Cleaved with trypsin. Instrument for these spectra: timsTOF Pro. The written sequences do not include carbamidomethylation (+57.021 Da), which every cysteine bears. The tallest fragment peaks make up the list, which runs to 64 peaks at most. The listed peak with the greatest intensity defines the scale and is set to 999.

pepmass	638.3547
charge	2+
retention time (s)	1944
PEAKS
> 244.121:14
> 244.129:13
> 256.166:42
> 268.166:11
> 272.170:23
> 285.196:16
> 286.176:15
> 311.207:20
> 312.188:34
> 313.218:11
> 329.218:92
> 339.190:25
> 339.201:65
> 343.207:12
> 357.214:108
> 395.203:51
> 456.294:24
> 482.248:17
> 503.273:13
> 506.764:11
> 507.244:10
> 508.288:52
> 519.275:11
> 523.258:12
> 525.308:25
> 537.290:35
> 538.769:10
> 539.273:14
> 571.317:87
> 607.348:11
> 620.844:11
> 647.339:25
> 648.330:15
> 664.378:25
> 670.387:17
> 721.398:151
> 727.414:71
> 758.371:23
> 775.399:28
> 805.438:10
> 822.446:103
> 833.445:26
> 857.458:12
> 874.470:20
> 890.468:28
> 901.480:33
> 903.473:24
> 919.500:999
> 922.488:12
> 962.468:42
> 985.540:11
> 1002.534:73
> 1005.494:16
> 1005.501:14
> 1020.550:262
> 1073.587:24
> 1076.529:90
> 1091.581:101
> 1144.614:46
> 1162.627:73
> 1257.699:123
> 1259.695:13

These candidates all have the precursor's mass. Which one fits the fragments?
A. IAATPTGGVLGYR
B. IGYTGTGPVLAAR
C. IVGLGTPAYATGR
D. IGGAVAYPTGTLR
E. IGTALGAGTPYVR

A - IAATPTGGVLGYR. Matches (b and y ions) = 12 for A, 1 for B, 1 for C, 1 for D and 2 for E.

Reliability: secure, 99%
Fragment matches: 395.203 (y(3)) | 508.288 (y(4)) | 607.348 (y(5)) | 664.378 (y(6)) | 721.398 (y(7)) | 822.446 (y(8)) | 919.500 (y(9)) | 1020.550 (y(10)) | 1091.581 (y(11)) | 1162.627 (y(12)) | 256.166 (b(3)) | 357.214 (b(4)) | 901.480 (y(9)-H2O) | 1002.534 (y(10)-H2O) | 1073.587 (y(11)-H2O) | 537.290 (y(11)-H2O 2+) | 1144.614 (y(12)-H2O) | 339.201 (b(4)-H2O) | 329.218 (a(4)) | 244.129 (internal AAT)
Probable second peptide in the scan: TVADYGVDIAPR [z=2] - 272.170 (y(2)) | 343.207 (y(3)) | 456.294 (y(4)) | 571.317 (y(5)) | 670.387 (y(6)) | 727.414 (y(7)) | 890.468 (y(8)) | 1005.494 (b(10)) | 1005.501 (y(9))